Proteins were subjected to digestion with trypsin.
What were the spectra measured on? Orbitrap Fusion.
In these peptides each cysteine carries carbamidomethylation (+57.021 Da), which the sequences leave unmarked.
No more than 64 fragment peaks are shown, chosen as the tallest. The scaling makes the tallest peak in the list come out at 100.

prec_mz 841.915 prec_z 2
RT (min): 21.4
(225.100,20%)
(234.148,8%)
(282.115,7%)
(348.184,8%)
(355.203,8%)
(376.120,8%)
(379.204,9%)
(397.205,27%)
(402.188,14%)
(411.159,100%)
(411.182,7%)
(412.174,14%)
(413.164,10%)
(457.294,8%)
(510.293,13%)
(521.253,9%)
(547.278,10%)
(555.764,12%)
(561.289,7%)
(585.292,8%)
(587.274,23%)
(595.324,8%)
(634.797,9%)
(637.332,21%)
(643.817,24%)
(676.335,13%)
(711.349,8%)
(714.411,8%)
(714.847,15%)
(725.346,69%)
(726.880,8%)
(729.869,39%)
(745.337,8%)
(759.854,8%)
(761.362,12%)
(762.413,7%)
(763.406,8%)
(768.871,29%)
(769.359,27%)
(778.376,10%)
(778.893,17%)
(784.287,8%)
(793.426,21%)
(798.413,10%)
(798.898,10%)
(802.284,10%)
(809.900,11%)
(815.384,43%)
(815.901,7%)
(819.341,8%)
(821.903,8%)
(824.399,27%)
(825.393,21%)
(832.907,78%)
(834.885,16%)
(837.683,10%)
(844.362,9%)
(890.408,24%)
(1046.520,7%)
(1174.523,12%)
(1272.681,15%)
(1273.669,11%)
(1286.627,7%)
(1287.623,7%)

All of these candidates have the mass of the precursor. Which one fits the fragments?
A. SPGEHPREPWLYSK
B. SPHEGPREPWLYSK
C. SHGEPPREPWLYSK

Result: C, SHGEPPREPWLYSK. The b and y ion matches total 12 for A, 12 for B and 17 for C.

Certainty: 99%
Peak identities:
- 225.100: b2
- 234.148: y2
- 282.115: b3
- 379.204: y3-18
- 397.205: y3
- 411.159: b4
- 510.293: y4
- 587.274: b10^2
- 643.817: b11^2
- 725.346: b12^2
- 729.869: y12^2
- 759.854: b13-18^2
- 761.362: b7
- 768.871: b13^2
- 793.426: y6
- 798.413: y13^2
- 832.907: p-18^2
- 890.408: b8
- 1272.681: y10
- 1286.627: b11
- 1287.623: b11 isotope